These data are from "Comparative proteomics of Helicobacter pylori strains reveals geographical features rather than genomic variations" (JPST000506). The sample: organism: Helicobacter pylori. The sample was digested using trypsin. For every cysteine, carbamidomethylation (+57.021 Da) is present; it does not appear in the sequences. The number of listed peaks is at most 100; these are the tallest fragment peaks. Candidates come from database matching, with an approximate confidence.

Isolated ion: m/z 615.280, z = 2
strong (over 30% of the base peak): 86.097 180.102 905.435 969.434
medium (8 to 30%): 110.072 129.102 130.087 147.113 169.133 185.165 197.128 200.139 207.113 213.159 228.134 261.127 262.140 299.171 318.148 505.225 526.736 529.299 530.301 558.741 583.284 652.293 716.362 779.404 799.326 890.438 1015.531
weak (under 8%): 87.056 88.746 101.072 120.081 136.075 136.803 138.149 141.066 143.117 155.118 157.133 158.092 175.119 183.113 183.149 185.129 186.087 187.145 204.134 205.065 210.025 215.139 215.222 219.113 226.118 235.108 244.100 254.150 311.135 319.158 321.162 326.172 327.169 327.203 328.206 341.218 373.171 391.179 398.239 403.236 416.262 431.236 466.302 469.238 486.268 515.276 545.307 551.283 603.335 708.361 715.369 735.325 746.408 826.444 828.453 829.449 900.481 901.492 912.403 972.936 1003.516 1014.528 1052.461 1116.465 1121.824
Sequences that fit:
1. IM[Oxidation]GLM[Oxidation]FNEDK, probability 99%
Chemical formula: C52H84N12O18S2
Calculated mass: 1228.5468 Da
Bond coverage: 9 of 9
Protein: Chaperone protein DnaK (dnaK, P55994)
Taxon: Helicobacter pylori
Measured neutral mass: 1228.545 Da
Residues whose order the peaks leave open: none
Fragment annotation: 147.113: y1 +K; 262.140: y2 +D; 391.179: y3 +E; 505.225: y4 +N; 652.293: y5 +F; 799.326: y6 +M[Oxidation]; 912.403: y7 +L; 969.434: y8 +G; 1116.465: y9 +M[Oxidation]; 558.741: y9++; 261.127: b2 +IM[Oxidation]; 318.148: b3 +G; 431.236: b4 +L; 129.102: y1-H2O; 130.087: y1-NH3; 373.171: y3-H2O; 735.325: y6-CH4SO; 905.435: y8-CH4SO; 526.736: y9-CH4SO++; 197.128: b2-CH4SO; 254.150: b3-CH4SO; 403.236: a4; 583.284: precursor-CH4SO++; 86.097: imm(L/I); 87.056: imm(N); 120.081: imm(F)